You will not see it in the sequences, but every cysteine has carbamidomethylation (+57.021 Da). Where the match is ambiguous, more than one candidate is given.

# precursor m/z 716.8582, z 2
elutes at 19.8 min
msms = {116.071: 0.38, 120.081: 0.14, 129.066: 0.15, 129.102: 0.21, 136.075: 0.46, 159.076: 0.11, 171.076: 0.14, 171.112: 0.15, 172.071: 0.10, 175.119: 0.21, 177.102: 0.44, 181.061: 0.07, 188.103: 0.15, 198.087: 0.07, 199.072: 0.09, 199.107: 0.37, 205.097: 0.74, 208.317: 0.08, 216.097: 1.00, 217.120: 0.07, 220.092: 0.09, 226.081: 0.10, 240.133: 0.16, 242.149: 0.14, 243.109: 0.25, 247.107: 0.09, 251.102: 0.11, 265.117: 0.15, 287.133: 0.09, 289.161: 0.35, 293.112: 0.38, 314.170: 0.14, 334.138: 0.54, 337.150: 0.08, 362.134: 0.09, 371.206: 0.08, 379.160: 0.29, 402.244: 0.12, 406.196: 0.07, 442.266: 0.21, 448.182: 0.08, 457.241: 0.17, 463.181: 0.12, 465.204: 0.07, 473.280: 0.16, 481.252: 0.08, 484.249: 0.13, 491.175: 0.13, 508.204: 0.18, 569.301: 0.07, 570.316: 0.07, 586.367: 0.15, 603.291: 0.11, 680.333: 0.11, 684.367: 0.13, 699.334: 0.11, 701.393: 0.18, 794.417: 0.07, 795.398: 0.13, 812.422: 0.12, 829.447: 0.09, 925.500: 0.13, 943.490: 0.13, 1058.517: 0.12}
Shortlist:
* TNYEIQNQKPTP [0.99]
Modified residues: none | Chemical formula: C62H97N17O22 | Cleavages seen: 10 of 11 | Neutral mass: 1431.702 Da | Residues whose order the peaks leave open: T1-N2
Peaks accounted for: 116.071 y1, 136.075 immonium Y, 188.103 a2, 198.087 b2-H2O, 199.072 b2-NH3, 199.107 y2-H2O, 216.097 b2, 217.120 y2, 314.170 y3, 362.134 b3-NH3, 371.206 NQK internal, 379.160 b3, 406.196 YEI internal, 442.266 y4, 484.249 IQNQ internal, 491.175 b4-NH3, 508.204 b4, 570.316 y5, 684.367 y6, 794.417 y7-H2O, 795.398 y7-NH3, 812.422 y7, 925.500 y8

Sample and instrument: The proteins were cleaved with trypsin. Acquisition: HCD on Q Exactive.